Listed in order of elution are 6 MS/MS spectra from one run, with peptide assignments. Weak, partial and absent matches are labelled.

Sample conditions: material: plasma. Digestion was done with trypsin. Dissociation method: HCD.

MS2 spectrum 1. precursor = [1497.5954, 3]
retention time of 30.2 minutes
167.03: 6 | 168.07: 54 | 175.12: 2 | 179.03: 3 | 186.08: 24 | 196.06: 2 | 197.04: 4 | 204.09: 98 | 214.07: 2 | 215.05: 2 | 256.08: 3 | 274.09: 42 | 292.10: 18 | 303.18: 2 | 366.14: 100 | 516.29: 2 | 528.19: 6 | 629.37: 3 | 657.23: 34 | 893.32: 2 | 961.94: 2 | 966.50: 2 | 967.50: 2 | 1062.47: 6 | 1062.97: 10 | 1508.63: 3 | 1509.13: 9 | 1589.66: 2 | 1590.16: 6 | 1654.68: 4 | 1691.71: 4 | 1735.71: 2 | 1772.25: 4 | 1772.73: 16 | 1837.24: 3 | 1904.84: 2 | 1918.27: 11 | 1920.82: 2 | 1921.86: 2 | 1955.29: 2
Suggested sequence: none found

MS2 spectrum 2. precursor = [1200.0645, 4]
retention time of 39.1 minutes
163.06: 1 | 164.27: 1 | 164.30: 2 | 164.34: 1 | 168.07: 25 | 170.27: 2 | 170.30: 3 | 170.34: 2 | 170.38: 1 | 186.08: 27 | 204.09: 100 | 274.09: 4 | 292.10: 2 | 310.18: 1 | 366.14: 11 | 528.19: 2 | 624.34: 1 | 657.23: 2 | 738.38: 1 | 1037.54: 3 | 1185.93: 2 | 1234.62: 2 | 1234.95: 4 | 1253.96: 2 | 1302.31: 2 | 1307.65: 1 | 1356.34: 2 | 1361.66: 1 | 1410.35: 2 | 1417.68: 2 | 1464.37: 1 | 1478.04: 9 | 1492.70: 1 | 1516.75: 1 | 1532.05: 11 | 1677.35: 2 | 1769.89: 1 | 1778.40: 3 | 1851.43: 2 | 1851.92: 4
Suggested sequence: EEQFNSTFRVVSVLTVVHQDWLNGKEYK with an N-glycan of about 1445 Da, composition not settled
P(correct): 0.90
Assigned peaks:
168.07	ox HexNAc-2H2O
186.08	ox HexNAc-H2O
204.09	ox HexNAc
310.18	y2
366.14	ox HexHexNAc
528.19	ox Hex2HexNAc
624.34	y5
738.38	y6
1037.54	y8
1185.93	Y1^3
1234.62	Y1+Fuc^3
1234.95	Y1+Fuc^3+i
1302.31	Y2+Fuc^3
1307.65	Y3^3
1361.66	Y4^3
1417.68	y11
1516.75	y12
1778.40	Y1^2
1851.43	Y1+Fuc^2
1851.92	Y1+Fuc^2+i

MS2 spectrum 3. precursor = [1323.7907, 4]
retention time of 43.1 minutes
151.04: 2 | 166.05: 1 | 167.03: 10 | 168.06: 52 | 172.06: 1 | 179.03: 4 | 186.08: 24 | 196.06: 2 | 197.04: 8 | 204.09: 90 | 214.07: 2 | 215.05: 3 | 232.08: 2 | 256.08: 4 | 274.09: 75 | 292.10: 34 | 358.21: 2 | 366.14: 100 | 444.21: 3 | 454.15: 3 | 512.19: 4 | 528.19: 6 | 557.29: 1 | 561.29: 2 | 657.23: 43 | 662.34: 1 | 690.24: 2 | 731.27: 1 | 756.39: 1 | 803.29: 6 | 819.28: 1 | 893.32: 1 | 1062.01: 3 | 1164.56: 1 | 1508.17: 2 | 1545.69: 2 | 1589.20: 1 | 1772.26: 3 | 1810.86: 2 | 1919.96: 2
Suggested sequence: SVQEIQATFFYFTPN[Glycan:HexNAc6Hex7Fuc1NeuAc3]K
P(correct): 0.90
Assigned peaks:
168.06	ox HexNAc-2H2O
186.08	ox HexNAc-H2O
204.09	ox HexNAc
274.09	ox NeuAc-H2O
292.10	ox NeuAc
358.21	y3
366.14	ox HexHexNAc
444.21	b4
512.19	ox HexHexNAcFuc
528.19	ox Hex2HexNAc
557.29	b5
657.23	ox HexHexNAcNeuAc
756.39	b7
1062.01	Y1^2
1164.56	y9
1919.96	Y0

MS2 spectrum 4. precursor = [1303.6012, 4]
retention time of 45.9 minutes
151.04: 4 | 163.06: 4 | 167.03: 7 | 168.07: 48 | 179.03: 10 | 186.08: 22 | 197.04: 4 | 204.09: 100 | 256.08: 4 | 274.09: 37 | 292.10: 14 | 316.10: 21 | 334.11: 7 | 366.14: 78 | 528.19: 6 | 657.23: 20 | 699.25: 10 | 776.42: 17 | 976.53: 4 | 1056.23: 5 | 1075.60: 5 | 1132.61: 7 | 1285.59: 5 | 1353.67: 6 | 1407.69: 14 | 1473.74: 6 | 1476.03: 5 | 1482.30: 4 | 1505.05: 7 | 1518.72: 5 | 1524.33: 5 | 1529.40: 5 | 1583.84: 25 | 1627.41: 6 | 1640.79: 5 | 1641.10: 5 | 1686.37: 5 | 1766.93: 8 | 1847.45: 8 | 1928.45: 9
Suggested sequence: no peptide assigned

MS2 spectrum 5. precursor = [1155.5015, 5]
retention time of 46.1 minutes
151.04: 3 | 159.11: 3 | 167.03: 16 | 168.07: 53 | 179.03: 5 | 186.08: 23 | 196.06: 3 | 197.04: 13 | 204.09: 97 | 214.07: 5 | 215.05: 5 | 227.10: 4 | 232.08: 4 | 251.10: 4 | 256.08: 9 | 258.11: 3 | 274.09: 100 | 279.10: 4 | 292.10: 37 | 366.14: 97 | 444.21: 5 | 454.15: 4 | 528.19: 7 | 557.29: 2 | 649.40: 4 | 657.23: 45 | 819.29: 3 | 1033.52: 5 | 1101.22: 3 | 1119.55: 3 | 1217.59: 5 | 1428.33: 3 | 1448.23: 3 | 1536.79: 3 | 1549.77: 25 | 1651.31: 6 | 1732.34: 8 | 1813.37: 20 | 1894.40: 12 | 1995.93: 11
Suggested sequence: unknown

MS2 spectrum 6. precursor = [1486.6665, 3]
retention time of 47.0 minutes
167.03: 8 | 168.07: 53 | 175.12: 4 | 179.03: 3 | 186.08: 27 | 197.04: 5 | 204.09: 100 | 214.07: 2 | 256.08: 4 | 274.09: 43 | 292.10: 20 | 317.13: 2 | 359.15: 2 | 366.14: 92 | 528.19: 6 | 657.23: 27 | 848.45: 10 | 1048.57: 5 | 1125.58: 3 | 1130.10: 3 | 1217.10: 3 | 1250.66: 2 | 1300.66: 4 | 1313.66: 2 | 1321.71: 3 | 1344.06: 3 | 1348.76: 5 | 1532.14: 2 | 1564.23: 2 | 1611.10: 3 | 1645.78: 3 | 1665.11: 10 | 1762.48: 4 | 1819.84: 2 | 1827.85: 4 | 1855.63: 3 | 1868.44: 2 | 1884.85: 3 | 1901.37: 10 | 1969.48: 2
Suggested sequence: not identified